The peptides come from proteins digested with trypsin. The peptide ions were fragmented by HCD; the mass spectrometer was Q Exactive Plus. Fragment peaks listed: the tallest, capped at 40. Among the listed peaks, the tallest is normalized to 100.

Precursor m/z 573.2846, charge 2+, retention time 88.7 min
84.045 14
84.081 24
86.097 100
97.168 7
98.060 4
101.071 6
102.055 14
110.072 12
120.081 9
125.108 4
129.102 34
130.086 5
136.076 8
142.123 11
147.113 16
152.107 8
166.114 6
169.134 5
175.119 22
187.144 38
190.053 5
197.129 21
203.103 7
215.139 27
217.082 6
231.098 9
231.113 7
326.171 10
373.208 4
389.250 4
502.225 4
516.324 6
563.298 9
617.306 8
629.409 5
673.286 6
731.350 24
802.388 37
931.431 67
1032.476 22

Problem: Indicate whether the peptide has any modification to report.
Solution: Yes, this peptide has N-ethylmaleimide on C6.

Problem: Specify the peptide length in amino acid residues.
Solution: A total of 9 residues.

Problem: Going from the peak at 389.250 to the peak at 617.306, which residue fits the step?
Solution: Subtraction gives 228.056, which matches the residue mass of cysteine (C) with N-ethylmaleimide (228.057).

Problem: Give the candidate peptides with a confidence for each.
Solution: LTEANC[+125.0477]TIR (firm, 99%)

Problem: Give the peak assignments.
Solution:
ion	m/z
y1	175.119
y3	389.250
y4	617.306
y5	731.350
y6	802.388
y7	931.431
y8	1032.476
b2	215.139
b2-H2O	197.129
b3-H2O	326.171
a2	187.144
internal TE-CO	203.103
internal TE	231.098
imm(E-H2O)	84.045
imm(L/I)	86.097
imm(E)	102.055

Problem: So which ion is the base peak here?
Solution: The identity of the m/z 86.097 peak is imm(L/I): the immonium ion of leucine or isoleucine.

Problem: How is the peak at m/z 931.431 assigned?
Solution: Ion: y7. m/z: 931.431. Corresponds to the last 7 residues (EANCTIR), charge 1+.

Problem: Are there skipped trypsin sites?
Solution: No missed sites.

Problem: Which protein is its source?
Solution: Nucleoprotein TPR (Mgtor, A1Z8P9), residues 1046 to 1054.